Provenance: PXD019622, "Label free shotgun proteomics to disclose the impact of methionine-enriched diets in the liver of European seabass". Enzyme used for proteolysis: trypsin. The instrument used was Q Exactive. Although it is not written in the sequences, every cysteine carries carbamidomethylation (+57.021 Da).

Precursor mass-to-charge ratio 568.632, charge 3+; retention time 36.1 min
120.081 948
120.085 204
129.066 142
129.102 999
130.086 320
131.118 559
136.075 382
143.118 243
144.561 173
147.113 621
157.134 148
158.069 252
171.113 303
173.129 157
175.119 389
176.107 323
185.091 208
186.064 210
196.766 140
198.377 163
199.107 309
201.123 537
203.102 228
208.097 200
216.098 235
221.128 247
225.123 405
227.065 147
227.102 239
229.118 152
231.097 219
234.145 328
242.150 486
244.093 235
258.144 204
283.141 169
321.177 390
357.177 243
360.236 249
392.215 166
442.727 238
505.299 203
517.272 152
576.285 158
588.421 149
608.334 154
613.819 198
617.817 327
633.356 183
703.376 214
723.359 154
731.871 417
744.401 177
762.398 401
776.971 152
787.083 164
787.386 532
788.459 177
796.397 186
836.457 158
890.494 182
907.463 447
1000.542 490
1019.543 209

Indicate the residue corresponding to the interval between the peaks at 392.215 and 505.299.
Between the peaks lies a gap of 113.084, matching leucine or isoleucine (L/I), for which the residue mass is 113.084.

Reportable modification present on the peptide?
No, nothing to report.

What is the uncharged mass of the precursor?
With 1.00728 as the proton mass, (m/z − 1.00728) × 3 = 1702.874 Da.

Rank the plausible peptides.
LQDLSQEKEQLASSK
Estimated confidence: 99%

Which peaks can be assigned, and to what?
129.10 → y1-H2O
147.11 → y1
787.39 → y14-NH3(2+)
242.15 → b2
731.87 → y13(2+)
225.12 → b2-NH3
762.40 → y7
321.18 → y3
234.15 → y2
617.82 → y11(2+)
130.09 → y1-NH3
357.18 → b3
1019.54 → y9
505.30 → y5
633.36 → y6
890.49 → y8
392.22 → y4
723.36 → y13-NH3(2+)